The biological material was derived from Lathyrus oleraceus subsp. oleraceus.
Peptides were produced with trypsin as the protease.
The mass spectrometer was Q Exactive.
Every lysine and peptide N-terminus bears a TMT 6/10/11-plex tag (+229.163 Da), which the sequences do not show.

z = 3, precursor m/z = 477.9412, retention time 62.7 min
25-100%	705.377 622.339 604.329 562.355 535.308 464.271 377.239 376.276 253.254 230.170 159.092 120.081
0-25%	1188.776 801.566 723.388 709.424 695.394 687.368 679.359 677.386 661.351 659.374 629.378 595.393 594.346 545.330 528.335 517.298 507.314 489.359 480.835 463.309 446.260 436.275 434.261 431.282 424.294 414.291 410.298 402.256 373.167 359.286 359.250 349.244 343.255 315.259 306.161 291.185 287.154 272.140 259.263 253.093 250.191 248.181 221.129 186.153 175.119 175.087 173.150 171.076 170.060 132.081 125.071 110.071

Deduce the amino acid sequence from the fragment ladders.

Precursor neutral mass is 1430.802 Da (m/z 477.9412, charge state 3+).

y fragments, read from the C-terminus, starting with one water and one proton (19.018):
y1 376.276: +357.258 = K(+229.16)
y2 562.355: +186.079 = W
y3 709.424: +147.069 = F
From the final y ion to the full peptide (MH+): 722.39 = unidentified residues

b series, N-terminal end first, starting from the mass of a proton (1.007):
b1 377.239: +376.232 = F with the terminal +229.16
b2 464.271: +87.032 = S
b3 535.308: +71.037 = A
b4 622.339: +87.031 = S
b5 723.388: +101.049 = T
Last b -> MH+ - H2O (whole peptide): 690.41 = unidentified residues

Result: FSASTFWK, 1430.796 Da (calculated).

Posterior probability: 99%
Assignments:
376.276	y1
562.355	y2
709.424	y3
377.239	b1
464.271	b2
535.308	b3
622.339	b4
723.388	b5
359.250	y1-NH3
545.330	y2-NH3
446.260	b2-H2O
517.298	b3-H2O
604.329	b4-H2O
705.377	b5-H2O
349.244	a1
436.275	a2
507.314	a3
594.346	a4
695.394	a5
120.081	Imm-F
159.092	Imm-W
230.170	cleaved tag